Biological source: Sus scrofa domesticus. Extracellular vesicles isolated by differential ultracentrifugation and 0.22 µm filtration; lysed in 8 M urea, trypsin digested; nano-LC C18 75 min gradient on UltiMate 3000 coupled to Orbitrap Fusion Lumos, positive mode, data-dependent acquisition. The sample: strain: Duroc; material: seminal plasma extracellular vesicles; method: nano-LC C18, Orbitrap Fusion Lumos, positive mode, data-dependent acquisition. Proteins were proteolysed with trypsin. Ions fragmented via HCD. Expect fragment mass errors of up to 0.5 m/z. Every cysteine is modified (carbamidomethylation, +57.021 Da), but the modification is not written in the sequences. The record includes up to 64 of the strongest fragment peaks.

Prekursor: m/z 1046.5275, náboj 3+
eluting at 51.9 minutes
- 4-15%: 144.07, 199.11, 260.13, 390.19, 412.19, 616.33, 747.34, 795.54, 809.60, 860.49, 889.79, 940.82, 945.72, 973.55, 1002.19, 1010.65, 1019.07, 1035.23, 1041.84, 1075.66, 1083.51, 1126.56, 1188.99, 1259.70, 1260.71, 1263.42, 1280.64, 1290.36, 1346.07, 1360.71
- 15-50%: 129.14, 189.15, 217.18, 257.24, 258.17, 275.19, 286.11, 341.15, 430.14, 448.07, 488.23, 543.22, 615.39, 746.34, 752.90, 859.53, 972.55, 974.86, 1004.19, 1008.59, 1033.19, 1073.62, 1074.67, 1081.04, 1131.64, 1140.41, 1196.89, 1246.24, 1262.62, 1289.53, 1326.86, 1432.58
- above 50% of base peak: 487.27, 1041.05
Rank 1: DTSGSISNTDRQKNLCTWTILMKPDQK (prob. 90%)
Calculated mass: 3136.5281 Da
Error: +10.4 ppm
Share of listed intensity explained: 67%
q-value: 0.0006
Residues the ladder does not order: D1-T2, G4-S5, S7-N8, T9-D10, R11-Q12, K13-N14, Q26-K27
Identified fragments: 275.19: y2, 390.19: y3, 487.27: y4, 615.39: y5, 746.34: y6, 859.53: y7, 972.55: y8, 1073.62: y9, 1259.70: y10, 1360.71: y11, 1081.04: y17(2+), 1188.99: y19(2+), 1289.53: y21(2+), 1346.07: y22(2+), 945.72: y24(3+), 217.18: b2, 448.07: b5, 1262.62: b12, 752.90: b14(2+), 809.60: b15(2+), 1033.19: b18(2+), 1083.51: b19(2+), 1196.89: b21(2+), 129.14: y1-H2O, 257.24: y2-H2O, 258.17: y2-NH3, 199.11: b2-H2O, 286.11: b3-H2O, 430.14: b5-H2O, 543.22: b6-H2O, 1074.67: b19-H2O(2+), 189.15: a2, 488.23: y4 M+1, 616.33: y5 M+1, 747.34: y6 M+1, 860.49: y7 M+1, 973.55: y8 M+1, 1260.71: y10 M+1